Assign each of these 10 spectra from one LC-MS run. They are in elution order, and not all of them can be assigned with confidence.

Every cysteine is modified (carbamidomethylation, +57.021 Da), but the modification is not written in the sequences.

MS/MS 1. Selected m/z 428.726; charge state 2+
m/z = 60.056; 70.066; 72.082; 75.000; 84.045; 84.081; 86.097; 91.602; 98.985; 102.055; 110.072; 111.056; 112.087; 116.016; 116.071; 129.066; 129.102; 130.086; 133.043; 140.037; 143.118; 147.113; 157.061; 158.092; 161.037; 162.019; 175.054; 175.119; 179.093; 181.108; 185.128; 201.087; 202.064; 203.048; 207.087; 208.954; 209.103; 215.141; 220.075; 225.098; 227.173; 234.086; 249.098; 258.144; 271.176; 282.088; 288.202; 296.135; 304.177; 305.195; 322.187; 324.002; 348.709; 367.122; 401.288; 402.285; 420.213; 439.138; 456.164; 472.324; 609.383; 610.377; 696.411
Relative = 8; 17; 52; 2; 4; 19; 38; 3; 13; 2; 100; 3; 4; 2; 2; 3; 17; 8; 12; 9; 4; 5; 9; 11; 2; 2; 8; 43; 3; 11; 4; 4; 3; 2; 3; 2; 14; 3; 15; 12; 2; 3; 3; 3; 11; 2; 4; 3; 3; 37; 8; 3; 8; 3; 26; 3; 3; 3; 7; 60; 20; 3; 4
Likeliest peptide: CSHALIR
Assignment confidence: very strong
Alternative assignments: none found
Modified residues: only the fixed ones
Chemical formula: C35H61N13O10S
Matched intensity: 66%
Precursor neutral mass: 855.437 Da
Matched peaks: 86.097 -> immonium L/I, 110.072 -> immonium H, 112.087 -> immonium R-NH3, 133.043 -> a1, 158.092 -> y1-NH3, 175.119 -> y1, 181.108 -> internal HA-CO, 185.128 -> internal AL, 207.087 -> internal SH-H2O, 209.103 -> internal HA, 220.075 -> a2, 225.098 -> internal SH, 227.173 -> internal LI, 271.176 -> y2-NH3, 288.202 -> y2, 296.135 -> internal SHA, 305.195 -> y5 2+, 322.187 -> internal HAL, 348.709 -> y6 2+, 367.122 -> b3-H2O, 401.288 -> y3, 420.213 -> precursor-NH3 2+, 456.164 -> b4, 472.324 -> y4, 609.383 -> y5, 696.411 -> y6

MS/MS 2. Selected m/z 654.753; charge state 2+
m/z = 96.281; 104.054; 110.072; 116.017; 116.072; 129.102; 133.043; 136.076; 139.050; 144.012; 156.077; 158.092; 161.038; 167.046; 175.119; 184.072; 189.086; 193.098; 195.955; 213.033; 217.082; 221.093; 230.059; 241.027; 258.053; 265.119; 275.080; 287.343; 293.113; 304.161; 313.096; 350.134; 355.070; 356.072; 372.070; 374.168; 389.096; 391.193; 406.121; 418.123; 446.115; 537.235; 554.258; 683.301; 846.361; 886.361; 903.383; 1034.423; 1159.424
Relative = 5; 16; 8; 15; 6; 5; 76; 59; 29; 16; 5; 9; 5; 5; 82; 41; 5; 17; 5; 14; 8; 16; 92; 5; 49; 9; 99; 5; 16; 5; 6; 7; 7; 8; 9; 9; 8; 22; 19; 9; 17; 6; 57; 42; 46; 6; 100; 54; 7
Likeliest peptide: CNMGYEYSER
Assignment confidence: very strong
Alternative assignments: none found
Modified residues: only the fixed ones
Chemical formula: C53H77N15O20S2
Matched intensity: 74%
Precursor neutral mass: 1307.491 Da
Matched peaks: 104.054 -> immonium M, 133.043 -> a1, 136.076 -> immonium Y, 158.092 -> y1-NH3, 175.119 -> y1, 189.086 -> internal SE-CO, 193.098 -> internal GY-CO, 217.082 -> internal SE, 221.093 -> internal GY, 258.053 -> b2-NH3, 265.119 -> internal YE-CO, 275.080 -> b2, 293.113 -> internal YE, 304.161 -> y2, 350.134 -> internal GYE, 374.168 -> y3-NH3, 389.096 -> b3-NH3, 391.193 -> y3, 406.121 -> b3, 446.115 -> b4-NH3, 537.235 -> y4-NH3, 554.258 -> y4, 683.301 -> y5, 846.361 -> y6, 886.361 -> y7-NH3, 903.383 -> y7, 1034.423 -> y8

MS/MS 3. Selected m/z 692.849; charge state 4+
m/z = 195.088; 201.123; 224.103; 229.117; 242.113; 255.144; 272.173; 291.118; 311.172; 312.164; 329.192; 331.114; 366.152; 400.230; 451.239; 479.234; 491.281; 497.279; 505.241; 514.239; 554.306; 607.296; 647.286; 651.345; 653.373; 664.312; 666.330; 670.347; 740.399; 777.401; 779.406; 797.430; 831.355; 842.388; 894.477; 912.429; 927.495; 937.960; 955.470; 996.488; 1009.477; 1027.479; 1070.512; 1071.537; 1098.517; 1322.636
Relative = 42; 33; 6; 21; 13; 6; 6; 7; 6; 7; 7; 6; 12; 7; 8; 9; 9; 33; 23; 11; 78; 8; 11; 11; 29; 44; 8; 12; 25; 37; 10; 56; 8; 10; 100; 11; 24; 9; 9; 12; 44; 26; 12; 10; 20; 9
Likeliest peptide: GHNGLQGLPGIAGHHGDQGAPGSVGPAGPR
Assignment confidence: very strong
Alternative assignments: none found
Modified residues: none
Chemical formula: C117H182N42O37
Matched intensity: 65%
Precursor neutral mass: 2767.367 Da
Matched peaks: 195.088 -> b2, 224.103 -> internal PGS-H2O, 242.113 -> internal PGS, 255.144 -> y2-NH3, 272.173 -> y2, 291.118 -> b3-H2O, 312.164 -> y3-NH3, 329.192 -> y3, 366.152 -> b4, 400.230 -> y4, 451.239 -> a5, 479.234 -> b5, 497.279 -> y5, 554.306 -> y6, 607.296 -> b6, 647.286 -> b7-NH3, 653.373 -> y7, 664.312 -> b7, 740.399 -> y8, 777.401 -> b8, 779.406 -> y9-H2O, 797.430 -> y9, 894.477 -> y10, 937.960 -> b20 2+, 996.488 -> y22 2+, 1322.636 -> y15

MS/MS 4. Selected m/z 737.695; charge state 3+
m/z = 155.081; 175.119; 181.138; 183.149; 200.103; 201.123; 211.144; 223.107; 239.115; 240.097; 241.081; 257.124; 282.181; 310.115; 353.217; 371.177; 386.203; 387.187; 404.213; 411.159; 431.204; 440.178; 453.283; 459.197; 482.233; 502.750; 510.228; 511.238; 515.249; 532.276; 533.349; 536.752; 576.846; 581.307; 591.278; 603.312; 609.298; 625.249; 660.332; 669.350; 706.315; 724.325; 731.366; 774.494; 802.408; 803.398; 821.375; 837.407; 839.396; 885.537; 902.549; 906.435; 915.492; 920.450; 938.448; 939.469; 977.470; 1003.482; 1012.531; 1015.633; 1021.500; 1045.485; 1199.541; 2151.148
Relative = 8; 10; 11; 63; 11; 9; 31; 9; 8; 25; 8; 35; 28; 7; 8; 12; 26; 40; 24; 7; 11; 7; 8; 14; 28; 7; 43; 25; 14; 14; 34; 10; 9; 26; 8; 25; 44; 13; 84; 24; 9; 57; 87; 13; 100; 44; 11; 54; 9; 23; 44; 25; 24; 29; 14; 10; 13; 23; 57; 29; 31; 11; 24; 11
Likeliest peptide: VTGDHVDLTTCPLAAGAQQEK
Assignment confidence: very strong
Alternative assignments: none found
Modified residues: only the fixed ones
Chemical formula: C92H151N27O34S
Matched intensity: 69%
Precursor neutral mass: 2210.063 Da
Matched peaks: 183.149 -> internal PL-CO, 200.103 -> internal AQ, 201.123 -> b2, 211.144 -> internal PL, 257.124 -> internal QQ, 282.181 -> internal PLA, 310.115 -> internal GDH, 353.217 -> internal PLAA, 371.177 -> internal CPL, 386.203 -> y3-H2O, 387.187 -> y3-NH3, 404.213 -> y3, 411.159 -> internal TGDH, 482.233 -> a5, 510.228 -> b5, 515.249 -> y4-NH3, 532.276 -> y4, 581.307 -> a6, 591.278 -> b6-H2O, 603.312 -> y5, 609.298 -> b6, 660.332 -> y6, 706.315 -> b7-H2O, 724.325 -> b7, 731.366 -> y7, 802.408 -> y8, 837.407 -> b8, 915.492 -> y9, 920.450 -> b9-H2O, 938.448 -> b9, 977.470 -> y18 2+, 1012.531 -> y10, 1021.500 -> b10-H2O, 1199.541 -> b11

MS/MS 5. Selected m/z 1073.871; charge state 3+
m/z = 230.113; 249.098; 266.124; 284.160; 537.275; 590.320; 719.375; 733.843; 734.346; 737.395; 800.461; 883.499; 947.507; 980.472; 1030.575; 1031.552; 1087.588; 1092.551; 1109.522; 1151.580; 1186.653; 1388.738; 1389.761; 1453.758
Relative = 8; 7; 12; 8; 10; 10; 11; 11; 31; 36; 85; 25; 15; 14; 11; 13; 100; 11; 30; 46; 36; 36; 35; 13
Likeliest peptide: HQGTITVNEEGTQATTVTTVGFM[Oxidation]PLSTQVR
Assignment confidence: strong
Alternative assignments: none found
Modified residues: oxidation on M23
Chemical formula: C136H223N39O49S
Matched intensity: 80%
Precursor neutral mass: 3218.591 Da
Matched peaks: 230.113 -> internal TQ, 249.098 -> b2-NH3, 266.124 -> b2, 537.275 -> b5, 590.320 -> y5, 719.375 -> b7-H2O, 733.843 -> b14 2+, 737.395 -> b7, 800.461 -> y7, 883.499 -> y8-CH4SO, 947.507 -> y8, 980.472 -> b9, 1087.588 -> y10-CH4SO, 1109.522 -> b10, 1151.580 -> y10, 1186.653 -> y11-CH4SO, 1388.738 -> y13-CH4SO

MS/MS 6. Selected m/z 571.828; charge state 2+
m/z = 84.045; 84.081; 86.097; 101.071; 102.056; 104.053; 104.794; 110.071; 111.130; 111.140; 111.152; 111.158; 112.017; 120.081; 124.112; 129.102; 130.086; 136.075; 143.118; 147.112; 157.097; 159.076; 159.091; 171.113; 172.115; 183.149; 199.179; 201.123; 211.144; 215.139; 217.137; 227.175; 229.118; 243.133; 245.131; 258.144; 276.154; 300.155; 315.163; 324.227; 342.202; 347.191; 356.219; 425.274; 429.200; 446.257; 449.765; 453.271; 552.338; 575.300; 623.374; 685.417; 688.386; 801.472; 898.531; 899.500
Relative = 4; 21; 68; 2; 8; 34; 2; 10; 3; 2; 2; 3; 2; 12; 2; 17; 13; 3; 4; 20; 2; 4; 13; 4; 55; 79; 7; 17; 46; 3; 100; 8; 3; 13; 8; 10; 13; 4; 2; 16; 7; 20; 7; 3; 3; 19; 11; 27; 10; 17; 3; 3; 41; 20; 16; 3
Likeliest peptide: MLPLLEVAEK
Assignment confidence: very strong
Alternative assignments: none found
Modified residues: none
Chemical formula: C52H91N11O15S
Matched intensity: 85%
Precursor neutral mass: 1141.641 Da
Matched peaks: 84.045 -> immonium E-H2O, 84.081 -> immonium K-NH3, 86.097 -> immonium L/I, 102.056 -> immonium E, 104.053 -> immonium M, 129.102 -> y1-H2O, 130.086 -> y1-NH3, 143.118 -> internal VA-CO, 147.112 -> y1, 171.113 -> internal VA, 183.149 -> internal LP-CO, 199.179 -> internal LL-CO, 201.123 -> internal EV-CO, 211.144 -> internal LP, 215.139 -> internal LE-CO, 217.137 -> a2, 227.175 -> internal LL, 229.118 -> internal EV, 243.133 -> internal LE, 245.131 -> b2, 258.144 -> y2-H2O, 276.154 -> y2, 300.155 -> internal EVA, 324.227 -> internal LPL, 342.202 -> internal LEV, 347.191 -> y3, 356.219 -> internal LLE, 429.200 -> internal EVAE, 446.257 -> y4, 449.765 -> y8 2+, 453.271 -> internal PLLE, 552.338 -> internal PLLEV, 575.300 -> y5, 623.374 -> internal PLLEVA, 688.386 -> y6, 801.472 -> y7, 898.531 -> y8

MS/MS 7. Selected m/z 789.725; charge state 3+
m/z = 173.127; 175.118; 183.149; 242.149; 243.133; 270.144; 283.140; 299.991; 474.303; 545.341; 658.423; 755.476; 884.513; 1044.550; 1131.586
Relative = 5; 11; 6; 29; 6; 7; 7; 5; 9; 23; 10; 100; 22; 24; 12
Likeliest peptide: LQLEYCSLSAASCEPLASVLR
Assignment confidence: strong
Alternative assignments: none found
Modified residues: only the fixed ones
Chemical formula: C101H167N27O34S2
Matched intensity: 89%
Precursor neutral mass: 2366.153 Da
Matched peaks: 175.118 -> y1, 242.149 -> b2, 243.133 -> internal LE, 474.303 -> y4, 545.341 -> y5, 658.423 -> y6, 755.476 -> y7, 884.513 -> y8, 1044.550 -> y9, 1131.586 -> y10

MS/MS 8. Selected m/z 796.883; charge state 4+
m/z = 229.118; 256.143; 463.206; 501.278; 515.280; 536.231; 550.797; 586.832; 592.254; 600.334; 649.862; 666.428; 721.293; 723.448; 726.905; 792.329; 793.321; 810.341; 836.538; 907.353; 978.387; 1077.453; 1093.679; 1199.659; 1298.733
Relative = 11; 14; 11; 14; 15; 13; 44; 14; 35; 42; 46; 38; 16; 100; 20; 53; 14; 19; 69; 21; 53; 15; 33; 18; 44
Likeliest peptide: GTELQHLLHAVVPGPWQEDVADAEECAGR
Assignment confidence: strong
Alternative assignments: none found
Modified residues: only the fixed ones
Chemical formula: C137H210N40O46S
Matched intensity: 56%
Precursor neutral mass: 3183.503 Da
Matched peaks: 463.206 -> y4, 515.280 -> b9 2+, 550.797 -> b10 2+, 592.254 -> y5, 600.334 -> b11 2+, 649.862 -> b12 2+, 721.293 -> y6, 726.905 -> b14 2+, 792.329 -> y7, 907.353 -> y8, 978.387 -> y9, 1077.453 -> y10, 1199.659 -> b11, 1298.733 -> b12

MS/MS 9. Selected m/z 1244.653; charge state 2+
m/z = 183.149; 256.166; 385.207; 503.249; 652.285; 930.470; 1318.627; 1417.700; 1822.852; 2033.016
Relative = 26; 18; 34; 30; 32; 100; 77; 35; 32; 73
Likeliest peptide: VKVEPLYELVTATDFAYSSTVR
Assignment confidence: weak
Alternative assignments: none found
Precursor neutral mass: 2487.291 Da
Matched peaks: 503.249 -> internal EPLY, 930.470 -> y8, 1318.627 -> y12, 1417.700 -> y13, 1822.852 -> y16, 2033.016 -> y18

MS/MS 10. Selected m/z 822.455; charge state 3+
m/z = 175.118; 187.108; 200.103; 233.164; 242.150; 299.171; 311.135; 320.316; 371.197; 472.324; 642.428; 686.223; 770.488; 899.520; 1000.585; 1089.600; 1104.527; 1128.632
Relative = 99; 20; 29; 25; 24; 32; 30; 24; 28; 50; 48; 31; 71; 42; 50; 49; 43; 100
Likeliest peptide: LEGALWGLQAQAVQTEQAVALLR
Assignment confidence: strong
Alternative assignments: none found
Modified residues: none
Chemical formula: C110H181N31O33
Matched intensity: 72%
Precursor neutral mass: 2464.343 Da
Matched peaks: 175.118 -> y1, 200.103 -> internal QA, 242.150 -> internal LQ, 299.171 -> internal GLQ, 371.197 -> b4, 472.324 -> y4, 642.428 -> y6, 770.488 -> y7, 899.520 -> y8, 1000.585 -> y9, 1128.632 -> y10

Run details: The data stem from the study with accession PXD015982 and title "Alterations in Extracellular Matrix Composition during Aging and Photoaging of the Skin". Sample: Homo sapiens. Sample conditions: material: skin, hip; extract: cellular fraction (NaCl/CHAPS). Digestion protease: trypsin. Spectra were acquired on LTQ Orbitrap Velos.